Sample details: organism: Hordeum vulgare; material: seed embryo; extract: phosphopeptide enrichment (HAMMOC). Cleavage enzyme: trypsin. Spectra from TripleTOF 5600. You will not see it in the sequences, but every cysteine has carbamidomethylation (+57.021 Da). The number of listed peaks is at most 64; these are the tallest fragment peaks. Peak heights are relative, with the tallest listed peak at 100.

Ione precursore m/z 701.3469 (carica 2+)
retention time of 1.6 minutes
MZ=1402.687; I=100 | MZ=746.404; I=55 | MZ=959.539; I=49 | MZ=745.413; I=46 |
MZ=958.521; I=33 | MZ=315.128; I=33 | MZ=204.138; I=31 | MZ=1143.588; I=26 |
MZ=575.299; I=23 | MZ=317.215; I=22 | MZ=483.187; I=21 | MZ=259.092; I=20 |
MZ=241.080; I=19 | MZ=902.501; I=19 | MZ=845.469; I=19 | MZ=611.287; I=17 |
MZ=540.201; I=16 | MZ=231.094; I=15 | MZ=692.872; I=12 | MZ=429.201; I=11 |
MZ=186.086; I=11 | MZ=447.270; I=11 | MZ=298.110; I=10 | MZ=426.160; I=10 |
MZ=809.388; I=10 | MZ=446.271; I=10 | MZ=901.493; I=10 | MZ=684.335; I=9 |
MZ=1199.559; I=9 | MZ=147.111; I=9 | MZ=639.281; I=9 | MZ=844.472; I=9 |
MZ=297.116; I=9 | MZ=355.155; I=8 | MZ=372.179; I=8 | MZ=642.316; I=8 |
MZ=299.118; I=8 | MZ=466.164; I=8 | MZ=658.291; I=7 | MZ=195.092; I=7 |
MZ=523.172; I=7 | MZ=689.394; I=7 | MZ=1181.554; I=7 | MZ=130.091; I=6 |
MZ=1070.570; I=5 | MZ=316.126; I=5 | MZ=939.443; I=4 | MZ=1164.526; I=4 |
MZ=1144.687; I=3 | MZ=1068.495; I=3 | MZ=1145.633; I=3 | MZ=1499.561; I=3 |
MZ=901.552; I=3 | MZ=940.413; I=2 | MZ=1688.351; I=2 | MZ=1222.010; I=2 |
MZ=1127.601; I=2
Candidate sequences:
1. EEGQGGVGLEEIGK 99%
Mass error: +0.6 ppm | Bonds covered: 9 of 13 | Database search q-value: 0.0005 | Residues the ladder does not order: G3-Q4, G8-L9
Fragment ions:
MZ=1402.687; I=100; ann=unassigned | MZ=746.404; I=55; ann=unassigned | MZ=959.539; I=49; ann=unassigned | MZ=745.413; I=46; ann=y7 |
MZ=958.521; I=33; ann=y10 | MZ=315.128; I=33; ann=int EGQ | MZ=204.138; I=31; ann=y2 | MZ=1143.588; I=26; ann=y12 |
MZ=575.299; I=23; ann=y5 | MZ=317.215; I=22; ann=y3 | MZ=483.187; I=21; ann=b5-H2O | MZ=259.092; I=20; ann=b2 |
MZ=241.080; I=19; ann=b2-H2O | MZ=902.501; I=19; ann=unassigned | MZ=845.469; I=19; ann=unassigned | MZ=611.287; I=17; ann=unassigned |
MZ=540.201; I=16; ann=b6-H2O | MZ=231.094; I=15; ann=a2 | MZ=692.872; I=12; ann=unassigned | MZ=429.201; I=11; ann=unassigned |
MZ=186.086; I=11; ann=int GQ | MZ=447.270; I=11; ann=unassigned | MZ=298.110; I=10; ann=unassigned | MZ=426.160; I=10; ann=b4-H2O |
MZ=809.388; I=10; ann=b9-H2O | MZ=446.271; I=10; ann=unassigned | MZ=901.493; I=10; ann=y9 | MZ=684.335; I=9; ann=unassigned |
MZ=1199.559; I=9; ann=unassigned | MZ=147.111; I=9; ann=y1 | MZ=639.281; I=9; ann=b7-H2O | MZ=844.472; I=9; ann=y8 |
MZ=297.116; I=9; ann=int EGQ-H2O | MZ=355.155; I=8; ann=unassigned | MZ=372.179; I=8; ann=unassigned | MZ=642.316; I=8; ann=unassigned |
MZ=299.118; I=8; ann=unassigned | MZ=466.164; I=8; ann=unassigned | MZ=658.291; I=7; ann=unassigned | MZ=195.092; I=7; ann=unassigned |
MZ=523.172; I=7; ann=unassigned | MZ=689.394; I=7; ann=unassigned | MZ=1181.554; I=7; ann=b12-NH3 | MZ=130.091; I=6; ann=unassigned |
MZ=1070.570; I=5; ann=unassigned | MZ=316.126; I=5; ann=unassigned | MZ=939.443; I=4; ann=unassigned | MZ=1164.526; I=4; ann=unassigned |
MZ=1144.687; I=3; ann=unassigned | MZ=1068.495; I=3; ann=unassigned | MZ=1145.633; I=3; ann=unassigned | MZ=1499.561; I=3; ann=unassigned |
MZ=901.552; I=3; ann=unassigned | MZ=940.413; I=2; ann=unassigned | MZ=1688.351; I=2; ann=unassigned | MZ=1222.010; I=2; ann=unassigned |
MZ=1127.601; I=2; ann=unassigned